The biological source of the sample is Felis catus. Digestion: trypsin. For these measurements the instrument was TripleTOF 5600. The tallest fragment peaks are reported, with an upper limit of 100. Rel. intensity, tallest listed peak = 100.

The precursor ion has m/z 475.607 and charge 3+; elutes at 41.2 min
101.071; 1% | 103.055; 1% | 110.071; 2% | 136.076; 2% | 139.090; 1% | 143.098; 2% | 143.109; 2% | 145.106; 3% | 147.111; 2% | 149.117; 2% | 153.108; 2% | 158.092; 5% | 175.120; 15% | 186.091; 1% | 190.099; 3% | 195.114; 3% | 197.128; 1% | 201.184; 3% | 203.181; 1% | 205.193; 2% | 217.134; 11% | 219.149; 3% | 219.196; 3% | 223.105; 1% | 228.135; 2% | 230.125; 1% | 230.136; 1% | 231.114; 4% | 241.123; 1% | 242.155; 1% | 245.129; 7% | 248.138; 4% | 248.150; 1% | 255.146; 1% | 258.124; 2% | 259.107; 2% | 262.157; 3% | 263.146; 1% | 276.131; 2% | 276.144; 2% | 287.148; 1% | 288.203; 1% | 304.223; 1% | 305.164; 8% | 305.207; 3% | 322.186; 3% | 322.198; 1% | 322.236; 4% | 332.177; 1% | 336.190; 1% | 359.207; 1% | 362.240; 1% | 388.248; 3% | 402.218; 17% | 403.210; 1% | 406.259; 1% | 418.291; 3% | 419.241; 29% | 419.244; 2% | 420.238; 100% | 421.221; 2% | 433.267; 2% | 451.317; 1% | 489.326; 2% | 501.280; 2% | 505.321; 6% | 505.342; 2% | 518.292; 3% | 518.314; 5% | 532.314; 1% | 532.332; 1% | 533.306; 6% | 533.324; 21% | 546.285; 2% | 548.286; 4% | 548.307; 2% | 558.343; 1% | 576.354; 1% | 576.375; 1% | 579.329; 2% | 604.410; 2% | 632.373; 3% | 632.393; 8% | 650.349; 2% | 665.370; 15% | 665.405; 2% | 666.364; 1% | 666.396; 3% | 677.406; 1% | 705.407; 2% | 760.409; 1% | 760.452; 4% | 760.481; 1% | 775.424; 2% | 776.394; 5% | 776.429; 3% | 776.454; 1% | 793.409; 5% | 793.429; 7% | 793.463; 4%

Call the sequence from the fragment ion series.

Precursor neutral mass is 1423.799 Da (m/z 475.607, charge state 3+).

y series, read from the C-terminus, starting from water plus a proton (19.018):
y1 175.120: +156.102 = R
y2 322.186: +147.066 = F
y3 419.241: +97.055 = P
y4 518.314: +99.073 = V
y5 665.370: +147.056 = F
y6 793.429: +128.059 = Q
Interval from the last y ion to the full peptide (MH+): 631.38 = an unresolved gap

b ions in order from the N-terminus, measured from a proton (1.007):
b1 420.238: +419.231 = D with the terminal +304.21
b2 533.324: +113.086 = L/I
b3 632.393: +99.069 = V
b4 760.452: +128.059 = Q

The peptide that matches is [+304.2054]-DIVQFVPFR, with a calculated mass of 1423.813 Da. Caveat: nothing in these steps tells L from I.

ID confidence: 99%
Labelled peaks: 175.120: y1 +R | 322.186: y2 +F | 419.241: y3 +P | 518.314: y4 +V | 665.370: y5 +F | 793.429: y6 +Q | 420.238: b1 +[+304.2054]-D | 533.324: b2 +I | 632.393: b3 +V | 760.452: b4 +Q | 158.092: y1-NH3 | 305.164: y2-NH3 | 402.218: y3-NH3 | 501.280: y4-NH3 | 776.394: y6-NH3 | 505.321: a2 | 197.128: internal-VP | 217.134: internal-PF-CO | 228.135: internal-VQ | 245.129: internal-PF | 101.071: immonium Q